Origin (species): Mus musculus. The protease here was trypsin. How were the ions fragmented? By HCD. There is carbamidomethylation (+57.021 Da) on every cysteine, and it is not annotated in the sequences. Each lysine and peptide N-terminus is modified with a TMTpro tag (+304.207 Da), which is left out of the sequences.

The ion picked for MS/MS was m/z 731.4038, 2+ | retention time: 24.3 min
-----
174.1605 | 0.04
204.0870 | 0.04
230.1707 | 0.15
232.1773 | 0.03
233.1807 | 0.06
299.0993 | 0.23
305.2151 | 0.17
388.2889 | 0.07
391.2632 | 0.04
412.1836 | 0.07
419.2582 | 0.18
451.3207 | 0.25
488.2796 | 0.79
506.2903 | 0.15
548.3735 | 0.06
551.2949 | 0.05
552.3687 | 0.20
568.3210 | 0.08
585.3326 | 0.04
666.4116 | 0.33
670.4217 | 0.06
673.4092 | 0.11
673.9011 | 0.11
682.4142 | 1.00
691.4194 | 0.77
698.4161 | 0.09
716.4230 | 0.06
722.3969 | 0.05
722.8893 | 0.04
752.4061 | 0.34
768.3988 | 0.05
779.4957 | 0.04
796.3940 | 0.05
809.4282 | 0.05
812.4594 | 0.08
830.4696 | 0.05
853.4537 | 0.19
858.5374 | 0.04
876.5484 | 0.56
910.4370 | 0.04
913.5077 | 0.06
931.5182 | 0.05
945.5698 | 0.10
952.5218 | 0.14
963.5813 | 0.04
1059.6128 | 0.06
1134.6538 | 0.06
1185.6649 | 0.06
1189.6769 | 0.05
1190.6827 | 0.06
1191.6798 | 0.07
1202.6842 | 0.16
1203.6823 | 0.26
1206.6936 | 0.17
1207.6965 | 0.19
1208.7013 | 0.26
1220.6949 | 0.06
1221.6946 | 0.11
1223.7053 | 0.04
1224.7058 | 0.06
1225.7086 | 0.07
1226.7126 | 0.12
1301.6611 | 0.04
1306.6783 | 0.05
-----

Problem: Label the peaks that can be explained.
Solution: 451.32 (y(1) +K); 552.37 (y(2) +T); 666.41 (y(3) +N); 779.50 (y(4) +I); 876.55 (y(5) +P); 419.26 (b(1) +N); 796.39 (b(4) +S(ph)PI); 910.44 (b(5) +N); 858.54 (y(5)-18); 945.57 (y(6)-98); 488.28 (b(2)-98); 585.33 (b(3)-98); 698.42 (b(4)-98); 812.46 (b(5)-98); 913.51 (b(6)-98); 391.26 (a(1)); 768.40 (a(4)); 682.41 (p-98^2+); 722.40 (p-18^2+); 722.89 (p-17^2+); 305.22 (whole tag)

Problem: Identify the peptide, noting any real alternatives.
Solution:
1. NS(ph)PINTK (prob. 99%)

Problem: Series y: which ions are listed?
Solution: y1, y2, y3, y4 and y5.

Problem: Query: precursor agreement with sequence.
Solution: Calculated m/z 731.4015 implies an error of +3.1 ppm.

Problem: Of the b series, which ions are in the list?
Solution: b1, b4 and b5.

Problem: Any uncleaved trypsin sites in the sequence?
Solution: No, none.